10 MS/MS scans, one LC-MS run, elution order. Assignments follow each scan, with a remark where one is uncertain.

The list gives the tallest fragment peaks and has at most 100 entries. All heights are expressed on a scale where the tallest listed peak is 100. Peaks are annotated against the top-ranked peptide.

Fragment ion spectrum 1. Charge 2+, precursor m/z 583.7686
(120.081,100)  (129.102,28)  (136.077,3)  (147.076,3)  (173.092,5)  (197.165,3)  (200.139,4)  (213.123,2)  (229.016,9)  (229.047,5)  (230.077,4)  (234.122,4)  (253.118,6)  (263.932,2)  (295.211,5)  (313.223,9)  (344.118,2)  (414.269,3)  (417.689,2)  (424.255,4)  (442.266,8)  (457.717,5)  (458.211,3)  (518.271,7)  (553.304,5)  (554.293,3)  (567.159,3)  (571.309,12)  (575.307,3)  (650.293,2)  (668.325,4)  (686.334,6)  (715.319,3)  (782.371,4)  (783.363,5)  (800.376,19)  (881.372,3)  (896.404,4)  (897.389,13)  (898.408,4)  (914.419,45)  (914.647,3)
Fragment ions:
253.118: y2 +FS
200.139: b2 +KA
313.223: b3 +I
442.266: b4 +E
571.309: b5 +E
686.334: b6 +N[+0.9840]
800.376: b7 +N
914.419: b8 +N
457.717: b8 2+
295.211: b3-H2O
424.255: b4-H2O
668.325: b6-H2O
782.371: b7-H2O
896.404: b8-H2O
897.389: b8-NH3
414.269: a4
230.077: internal N[+0.9840]N
344.118: internal N[+0.9840]NN
120.081: F immonium
Candidate: KAIEEN[+0.9840]NNFS
Estimated confidence: tentative, 55%
Alternatives: KALEEN[+0.9840]NNFS, speculative, 35%; KAIEENN[+0.9840]NFS, speculative, 5%
Observed mass: 1165.523 Da

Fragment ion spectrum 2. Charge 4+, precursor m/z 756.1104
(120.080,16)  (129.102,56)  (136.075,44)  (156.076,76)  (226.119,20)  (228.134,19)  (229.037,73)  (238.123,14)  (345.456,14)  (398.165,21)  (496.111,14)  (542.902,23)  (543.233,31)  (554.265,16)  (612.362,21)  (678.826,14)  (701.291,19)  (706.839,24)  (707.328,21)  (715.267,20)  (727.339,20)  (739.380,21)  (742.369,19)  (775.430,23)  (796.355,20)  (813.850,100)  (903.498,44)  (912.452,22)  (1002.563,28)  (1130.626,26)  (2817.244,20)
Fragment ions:
156.076: y1 +H
727.339: y6
912.452: y8 +GK
701.291: y13 2+
813.850: y15 2+ +PQ
542.902: y15 3+
612.362: b5
775.430: b6 +Y
903.498: b7 +Q
1002.563: b8 +V
1130.626: b9 +Q
226.119: internal PQ
228.134: internal QV
398.165: internal PQGD
136.075: Y immonium
543.233: y15 3+ isotope
Candidate: KILQEYQVQYTPQGDSDN[+0.9840]GKENQTVH as its M+1 isotope
Estimated confidence: good, 90%
Alternatives: none found
Calculated monoisotopic mass: 3019.4159 Da
Protein's organism: Homo sapiens
Observed mass: 3020.412 Da (M+1 peak)
Order not shown by the fragments: K1-E5, Y10-T11, P12-Q13, G14-N18, G19-K20, E21-V25

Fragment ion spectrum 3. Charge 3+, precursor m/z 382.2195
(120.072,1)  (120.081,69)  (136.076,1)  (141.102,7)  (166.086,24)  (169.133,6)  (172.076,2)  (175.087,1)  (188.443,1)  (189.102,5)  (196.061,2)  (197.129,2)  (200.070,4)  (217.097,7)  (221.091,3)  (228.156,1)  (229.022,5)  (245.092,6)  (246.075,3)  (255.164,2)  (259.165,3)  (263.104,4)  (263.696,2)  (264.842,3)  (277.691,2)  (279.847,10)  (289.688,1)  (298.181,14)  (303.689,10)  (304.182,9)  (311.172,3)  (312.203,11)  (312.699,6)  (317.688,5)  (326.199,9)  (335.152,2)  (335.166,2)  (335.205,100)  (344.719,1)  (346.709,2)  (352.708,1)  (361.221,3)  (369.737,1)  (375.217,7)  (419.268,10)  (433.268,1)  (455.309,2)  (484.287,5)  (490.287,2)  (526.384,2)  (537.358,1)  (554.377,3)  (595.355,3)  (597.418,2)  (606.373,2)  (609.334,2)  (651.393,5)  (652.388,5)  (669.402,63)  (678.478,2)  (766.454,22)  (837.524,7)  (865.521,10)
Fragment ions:
166.086: y1 +F
455.309: b3 +[+57.0215]-KLR
228.156: b3 2+
554.377: b4 +V
277.691: b4 2+
669.402: b5 +D
335.205: b5 2+
766.454: b6 +P
865.521: b7 +V
433.268: b7 2+
490.287: b8 2+ +N
263.104: y2-NH3
141.102: b2-H2O 2+
537.358: b4-NH3
651.393: b5-H2O
652.388: b5-NH3
326.199: b5-H2O 2+
375.217: b6-NH3 2+
526.384: a4
837.524: a7
169.133: internal PV-CO
197.129: internal PV
311.172: internal PVN
484.287: internal LRVD
120.081: F immonium
Candidate: [+57.0215]-KLRVDPVNF
Estimated confidence: fair, 65%
Alternatives: K[+57.0215]LRVDPVNF, speculative, 10%; anything else, speculative, 25%
Observed mass: 1143.637 Da

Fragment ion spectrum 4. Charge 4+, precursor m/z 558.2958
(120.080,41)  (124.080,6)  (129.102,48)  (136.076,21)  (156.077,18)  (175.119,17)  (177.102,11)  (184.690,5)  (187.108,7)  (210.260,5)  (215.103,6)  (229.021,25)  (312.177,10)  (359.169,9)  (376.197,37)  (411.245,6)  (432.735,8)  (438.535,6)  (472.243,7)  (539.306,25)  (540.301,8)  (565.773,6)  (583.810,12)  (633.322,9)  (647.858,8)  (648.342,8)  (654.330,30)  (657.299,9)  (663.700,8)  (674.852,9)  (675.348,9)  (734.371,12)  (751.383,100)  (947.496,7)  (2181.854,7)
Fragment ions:
175.119: y1 +R
312.177: y2 +H
411.245: y3 +V
539.306: y4 +Q
654.330: y5 +N[+0.9840]
751.383: y6 +P
376.197: y6 2+
432.735: y7 2+ +L
472.243: b4
633.322: b11 2+
734.371: y6-NH3
947.496: y8-H2O
583.810: y10-NH3 2+
674.852: b12-H2O 2+
675.348: b12-NH3 2+
120.080: F immonium
136.076: Y immonium
Candidate: KDIDKQYVGFATLPN[+0.9840]QVHR
Estimated confidence: firm, 98%
Alternatives: none found
Calculated monoisotopic mass: 2229.1542 Da
Error: -0.1 ppm
Protein's organism: Homo sapiens
Observed mass: 2229.154 Da
Order not shown by the fragments: K1-D4, K5-A11

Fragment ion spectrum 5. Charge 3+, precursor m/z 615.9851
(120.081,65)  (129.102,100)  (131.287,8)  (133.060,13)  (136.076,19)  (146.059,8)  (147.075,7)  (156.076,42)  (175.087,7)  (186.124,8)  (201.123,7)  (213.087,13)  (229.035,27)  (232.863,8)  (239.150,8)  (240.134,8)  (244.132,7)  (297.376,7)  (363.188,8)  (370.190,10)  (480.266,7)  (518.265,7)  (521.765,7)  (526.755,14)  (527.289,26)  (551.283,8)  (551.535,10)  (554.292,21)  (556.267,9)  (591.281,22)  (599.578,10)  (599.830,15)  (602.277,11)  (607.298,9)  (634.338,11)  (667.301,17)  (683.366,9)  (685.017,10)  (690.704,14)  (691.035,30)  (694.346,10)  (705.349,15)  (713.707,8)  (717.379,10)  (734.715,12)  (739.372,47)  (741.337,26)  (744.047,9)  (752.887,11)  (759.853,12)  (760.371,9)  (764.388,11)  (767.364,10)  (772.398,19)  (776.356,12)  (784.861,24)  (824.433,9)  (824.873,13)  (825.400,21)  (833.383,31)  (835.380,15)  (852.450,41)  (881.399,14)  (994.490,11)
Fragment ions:
363.188: y3 +KES
767.364: y6 +FEQ
881.399: y7 +N
994.490: y8 +I
186.124: b2 +KG
554.292: b6
739.372: b8 +QG
370.190: b8 2+
852.450: b9 +I
602.277: y5-H2O
764.388: y14-H2O 2+
120.081: F immonium
Candidate: KGDGPVQGIINFEQKES
Estimated confidence: good, 90%
Alternatives: none found
Calculated monoisotopic mass: 1844.9268 Da
Error: +3.6 ppm
Protein's organism: Homo sapiens
Observed mass: 1844.933 Da
Cleavage: one end was not made by the enzyme
Order not shown by the fragments: K1-G2, D3-V6, Q7-G8, F12-Q14, K15-S17

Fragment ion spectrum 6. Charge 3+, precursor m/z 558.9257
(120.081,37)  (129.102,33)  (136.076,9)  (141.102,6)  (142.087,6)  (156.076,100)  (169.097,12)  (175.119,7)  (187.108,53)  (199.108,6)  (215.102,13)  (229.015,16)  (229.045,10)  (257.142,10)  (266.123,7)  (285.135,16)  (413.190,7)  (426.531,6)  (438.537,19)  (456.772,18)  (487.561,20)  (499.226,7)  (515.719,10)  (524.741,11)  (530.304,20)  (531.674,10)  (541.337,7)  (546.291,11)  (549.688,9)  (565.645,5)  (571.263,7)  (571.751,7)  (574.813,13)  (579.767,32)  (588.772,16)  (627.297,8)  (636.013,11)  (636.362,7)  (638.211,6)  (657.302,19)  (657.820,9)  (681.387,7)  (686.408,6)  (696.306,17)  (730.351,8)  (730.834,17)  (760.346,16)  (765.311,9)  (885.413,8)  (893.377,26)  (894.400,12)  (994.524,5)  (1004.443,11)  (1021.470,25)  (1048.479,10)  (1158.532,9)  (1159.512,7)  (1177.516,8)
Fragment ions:
156.076: y1 +H
885.413: y8
1048.479: y9 +Y
524.741: y9 2+
588.772: y10 2+ +Q
657.302: y11 2+ +H
438.537: y11 3+
730.834: y12 2+ +F
487.561: y12 3+
215.102: b2 +DV
499.226: b4 +FH
696.306: b12 2+
760.346: b13 2+ +K
1158.532: y10-H2O
1159.512: y10-NH3
579.767: y10-H2O 2+
187.108: a2
266.123: internal HQ
285.135: internal FH
413.190: internal FHQ
120.081: F immonium
136.076: Y immonium
Candidate: DVFHQYSGREGDKH
Estimated confidence: firm, 99%
Alternatives: none found
Calculated monoisotopic mass: 1673.7546 Da
Error: +0.4 ppm
Protein's organism: Homo sapiens
Observed mass: 1673.755 Da
Cleavage: one end was not made by the enzyme
Order not shown by the fragments: D1-V2, S7-D12

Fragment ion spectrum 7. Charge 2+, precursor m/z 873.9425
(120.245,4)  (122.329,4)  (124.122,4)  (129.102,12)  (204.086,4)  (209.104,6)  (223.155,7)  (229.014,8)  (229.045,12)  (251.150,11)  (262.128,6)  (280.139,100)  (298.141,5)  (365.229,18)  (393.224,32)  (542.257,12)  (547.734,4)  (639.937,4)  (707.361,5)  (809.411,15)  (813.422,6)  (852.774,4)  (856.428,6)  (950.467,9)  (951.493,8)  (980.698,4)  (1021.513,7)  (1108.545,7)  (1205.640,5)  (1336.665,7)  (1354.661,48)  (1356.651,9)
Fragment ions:
542.257: y5
809.411: y8 +PAV
1354.661: y13
280.139: b3 +AAH
393.224: b4 +L
1205.640: b12
707.361: b14 2+ +HA
1336.665: y13-H2O
262.128: b3-H2O
365.229: a4
209.104: internal AH
223.155: internal HL-CO
251.150: internal HL
298.141: internal PAE
Candidate: AAHLPAEFTPAVHASLD
Estimated confidence: good, 90%
Alternatives: none found
Calculated monoisotopic mass: 1745.8737 Da
Error: -1.9 ppm
Protein's organism: Homo sapiens
Observed mass: 1745.870 Da
Cleavage: one end was not made by the enzyme
Order not shown by the fragments: A1-H3, P5-T9, P10-V12, H13-A14, S15-D17

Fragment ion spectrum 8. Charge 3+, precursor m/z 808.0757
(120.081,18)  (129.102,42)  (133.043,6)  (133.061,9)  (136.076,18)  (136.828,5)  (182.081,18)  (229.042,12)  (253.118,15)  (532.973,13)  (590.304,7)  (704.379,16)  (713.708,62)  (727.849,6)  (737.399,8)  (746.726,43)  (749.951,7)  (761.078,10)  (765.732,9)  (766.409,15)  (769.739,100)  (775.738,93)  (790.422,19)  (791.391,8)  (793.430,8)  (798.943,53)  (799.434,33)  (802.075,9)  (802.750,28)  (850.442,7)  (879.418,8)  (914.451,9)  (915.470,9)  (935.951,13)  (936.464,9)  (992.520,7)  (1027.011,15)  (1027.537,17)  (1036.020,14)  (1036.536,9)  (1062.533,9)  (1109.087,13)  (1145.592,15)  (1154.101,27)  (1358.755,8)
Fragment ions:
182.081: y1 +Y
253.118: y2 +A
914.451: b9
1027.537: b10 +L
879.418: b16 2+
935.951: b17 2+ +L
992.520: b18 2+ +L
1036.020: b19 2+ +S
1027.011: b19-H2O 2+
802.075: parent-H2O 3+
136.076: Y immonium
Candidate: KAVTEQGAELSN[+0.9840]EERNLLSVAY
Estimated confidence: tentative, 50%
Alternatives: KAVTEQGAELSNEERN[+0.9840]LLSVAY, tentative, 40%; anything else, speculative, 10%
Protein's organism: Homo sapiens
Observed mass: 2421.205 Da

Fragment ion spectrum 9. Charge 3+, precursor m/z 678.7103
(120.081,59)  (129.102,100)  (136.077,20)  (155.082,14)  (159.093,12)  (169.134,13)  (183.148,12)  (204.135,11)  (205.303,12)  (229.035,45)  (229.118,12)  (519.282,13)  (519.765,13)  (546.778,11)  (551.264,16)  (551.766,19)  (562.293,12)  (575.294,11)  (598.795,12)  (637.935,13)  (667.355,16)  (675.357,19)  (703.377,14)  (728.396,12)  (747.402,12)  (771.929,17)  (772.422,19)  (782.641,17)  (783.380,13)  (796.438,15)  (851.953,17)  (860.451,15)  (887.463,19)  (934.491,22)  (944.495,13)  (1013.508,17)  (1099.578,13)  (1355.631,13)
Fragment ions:
204.135: y2 +GK
562.293: y5 +TEQ
675.357: y6 +L
934.491: y8 +KM
771.929: y14 2+
772.422: b7
887.463: b8 +D
129.102: y1-H2O
944.495: y17-NH3 2+
136.077: Y immonium
Candidate: KAQYPIADLVKMLTEQGK as its M+1 isotope
Estimated confidence: good, 90%
Alternatives: none found
Calculated monoisotopic mass: 2032.1027 Da
Protein's organism: Homo sapiens
Observed mass: 2033.109 Da (M+1 peak)
Order not shown by the fragments: K1-Y4, P5-A7, L9-V10, K11-M12, T14-Q16, G17-K18

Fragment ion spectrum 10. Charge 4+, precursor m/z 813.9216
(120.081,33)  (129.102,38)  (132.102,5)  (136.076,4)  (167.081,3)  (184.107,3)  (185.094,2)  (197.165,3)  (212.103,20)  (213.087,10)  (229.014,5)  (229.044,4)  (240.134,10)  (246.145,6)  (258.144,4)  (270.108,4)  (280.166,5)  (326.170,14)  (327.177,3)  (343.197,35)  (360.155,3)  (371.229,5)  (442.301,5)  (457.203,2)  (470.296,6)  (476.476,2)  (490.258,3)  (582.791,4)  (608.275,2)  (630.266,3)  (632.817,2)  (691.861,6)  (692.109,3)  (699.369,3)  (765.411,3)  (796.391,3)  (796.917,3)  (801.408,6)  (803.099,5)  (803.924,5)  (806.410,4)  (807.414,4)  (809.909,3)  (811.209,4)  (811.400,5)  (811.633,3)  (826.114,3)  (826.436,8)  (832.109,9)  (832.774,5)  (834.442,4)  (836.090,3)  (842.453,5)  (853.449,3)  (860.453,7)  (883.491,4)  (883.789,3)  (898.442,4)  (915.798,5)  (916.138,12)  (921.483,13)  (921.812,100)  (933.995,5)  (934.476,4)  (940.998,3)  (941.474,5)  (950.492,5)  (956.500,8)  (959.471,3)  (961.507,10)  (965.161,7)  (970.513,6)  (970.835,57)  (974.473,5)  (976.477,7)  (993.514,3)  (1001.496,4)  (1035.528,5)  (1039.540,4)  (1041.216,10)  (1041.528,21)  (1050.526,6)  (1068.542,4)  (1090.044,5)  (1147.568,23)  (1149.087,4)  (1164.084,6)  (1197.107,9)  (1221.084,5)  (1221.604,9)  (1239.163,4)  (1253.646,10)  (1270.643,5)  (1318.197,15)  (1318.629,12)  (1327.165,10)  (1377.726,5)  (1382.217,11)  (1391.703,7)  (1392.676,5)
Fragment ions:
132.102: y1 +L
246.145: y2 +N
343.197: y3 +P
490.258: y4 +F
959.471: y9
258.144: b2 +KE
371.229: b3 +L
470.296: b4 +V
699.369: b6 +NN[+0.9840]
883.491: b8 +LA
765.411: b19 3+
803.099: b20 3+ +I
832.109: b21 3+ +S
1382.217: b24 2+ +PGD
921.812: b24 3+
970.835: b25 3+ +F
1041.216: b27 3+ +PN
326.170: y3-NH3
941.474: y9-H2O
811.400: y14-NH3 2+
974.473: y17-NH3 2+
240.134: b2-H2O
1239.163: b21-NH3 2+
442.301: a4
167.081: internal SP-H2O
184.107: internal PN-CO
185.094: internal SP
212.103: internal PN
270.108: internal PGD
360.155: internal DFP
120.081: F immonium
136.076: Y immonium
Candidate: KELVNN[+0.9840]LAEIYGRIEREHQISPGDFPNL
Estimated confidence: tentative, 50%
Alternatives: KELVN[+0.9840]NLAEIYGRIEREHQISPGDFPNL, tentative, 40%
Protein's organism: Homo sapiens
Observed mass: 3251.657 Da

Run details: The biological material was derived from Homo sapiens. Recorded for this sample: material: frontal cortex; clinical group: Alzheimer's disease. The proteins underwent Lys-N digestion. MS/MS on Orbitrap Eclipse, fragmentation by HCD.